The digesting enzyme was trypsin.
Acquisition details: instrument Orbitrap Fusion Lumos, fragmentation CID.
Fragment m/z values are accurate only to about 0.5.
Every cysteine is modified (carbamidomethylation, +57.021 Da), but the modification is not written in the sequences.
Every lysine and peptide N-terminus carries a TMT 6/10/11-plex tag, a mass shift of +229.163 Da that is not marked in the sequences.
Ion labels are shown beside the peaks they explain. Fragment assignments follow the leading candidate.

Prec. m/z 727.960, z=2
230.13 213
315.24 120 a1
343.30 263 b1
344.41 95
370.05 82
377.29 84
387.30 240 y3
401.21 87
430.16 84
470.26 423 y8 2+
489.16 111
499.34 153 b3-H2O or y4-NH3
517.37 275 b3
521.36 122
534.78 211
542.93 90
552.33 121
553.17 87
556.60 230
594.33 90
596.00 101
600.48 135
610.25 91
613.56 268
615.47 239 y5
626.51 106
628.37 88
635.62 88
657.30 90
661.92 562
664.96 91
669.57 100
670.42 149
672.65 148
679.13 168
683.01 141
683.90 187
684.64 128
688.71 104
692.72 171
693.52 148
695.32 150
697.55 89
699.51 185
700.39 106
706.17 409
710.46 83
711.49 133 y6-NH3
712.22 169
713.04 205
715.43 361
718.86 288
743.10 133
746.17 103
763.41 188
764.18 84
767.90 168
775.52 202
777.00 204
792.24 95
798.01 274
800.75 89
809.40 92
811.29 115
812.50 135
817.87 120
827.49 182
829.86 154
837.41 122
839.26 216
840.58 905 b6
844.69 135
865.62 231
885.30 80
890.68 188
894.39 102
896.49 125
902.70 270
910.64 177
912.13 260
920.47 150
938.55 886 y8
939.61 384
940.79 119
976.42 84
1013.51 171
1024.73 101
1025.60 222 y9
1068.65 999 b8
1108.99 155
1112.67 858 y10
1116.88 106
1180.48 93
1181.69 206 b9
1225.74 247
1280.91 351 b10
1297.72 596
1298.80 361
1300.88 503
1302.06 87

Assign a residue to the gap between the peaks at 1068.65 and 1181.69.
The gap comes to 113.04. The residue that fits is leucine or isoleucine (L/I), residue mass 113.08.

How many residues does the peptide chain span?
11 residues in total.

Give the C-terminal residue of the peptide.
It is arginine (R).

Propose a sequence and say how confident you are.
LSSPLIVEIVR
Match confidence: confident

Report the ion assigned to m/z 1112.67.
m/z: 1112.67 | Ion: y10 | Description: the last 10 residues (SSPLIVEIVR), charge 1+

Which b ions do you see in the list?
b1, b3, b6, b8, b9 and b10.